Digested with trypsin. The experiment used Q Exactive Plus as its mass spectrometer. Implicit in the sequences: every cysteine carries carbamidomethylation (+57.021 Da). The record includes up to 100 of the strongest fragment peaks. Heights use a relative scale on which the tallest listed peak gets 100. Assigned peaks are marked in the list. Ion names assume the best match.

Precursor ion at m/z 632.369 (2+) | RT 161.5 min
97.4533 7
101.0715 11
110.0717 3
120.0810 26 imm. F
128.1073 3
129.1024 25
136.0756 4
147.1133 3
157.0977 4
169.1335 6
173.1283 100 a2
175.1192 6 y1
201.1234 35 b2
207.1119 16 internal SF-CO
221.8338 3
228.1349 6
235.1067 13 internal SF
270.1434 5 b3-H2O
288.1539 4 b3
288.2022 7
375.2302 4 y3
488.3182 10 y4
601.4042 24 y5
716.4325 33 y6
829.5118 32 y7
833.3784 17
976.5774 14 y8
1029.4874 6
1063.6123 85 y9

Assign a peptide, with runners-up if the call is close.
TVSFIDILLSR (very high, 99%)

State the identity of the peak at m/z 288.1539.
It is b3 at m/z 288.1539: the first 3 residues (TVS), charge 1+.

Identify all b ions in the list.
b2 and b3.